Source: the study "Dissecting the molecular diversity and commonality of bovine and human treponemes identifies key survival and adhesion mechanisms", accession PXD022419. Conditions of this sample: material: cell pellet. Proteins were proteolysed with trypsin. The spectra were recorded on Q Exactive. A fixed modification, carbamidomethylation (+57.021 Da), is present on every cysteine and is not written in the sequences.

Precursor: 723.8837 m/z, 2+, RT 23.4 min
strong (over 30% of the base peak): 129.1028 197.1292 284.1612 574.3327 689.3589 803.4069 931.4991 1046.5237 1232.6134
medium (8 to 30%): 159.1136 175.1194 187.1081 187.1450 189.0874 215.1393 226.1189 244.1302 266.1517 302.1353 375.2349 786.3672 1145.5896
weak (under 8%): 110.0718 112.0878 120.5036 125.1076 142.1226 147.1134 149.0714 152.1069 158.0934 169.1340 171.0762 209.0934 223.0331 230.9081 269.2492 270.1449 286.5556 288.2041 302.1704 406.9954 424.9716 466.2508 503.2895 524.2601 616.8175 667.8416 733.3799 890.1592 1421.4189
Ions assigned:
112.0878 immonium R-NH3
158.0934 y1-NH3+
159.1136 SV-CO internal
171.0762 TS-H2O internal
175.1194 y1+
187.1081 SV internal
187.1450 a2+
189.0874 TS internal
197.1292 b2-H2O+
215.1393 b2+
244.1302 DK internal
284.1612 b3-H2O+
288.2041 y2+
302.1353 SVD internal
302.1704 b3+
375.2349 y3+
466.2508 y8++
503.2895 y4+
574.3327 y5+
616.8175 y11++
689.3589 y6+
786.3672 y7-NH3+
803.4069 y7+
931.4991 y8+
1046.5237 y9+
1145.5896 y10+
1232.6134 y11+
Likeliest peptide: LTSVDKNDAQSIR (confidence 0.99)
Formula: C59H103N19O23 | Mass error: +3.7 ppm | Share of listed intensity explained: 80% | Bond coverage: 11 of 12 | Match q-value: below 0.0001 | From protein: Signal peptidase I (HMPREF9195_00107, A0AA87NSA9) | Stretches of unproven order: L1-T2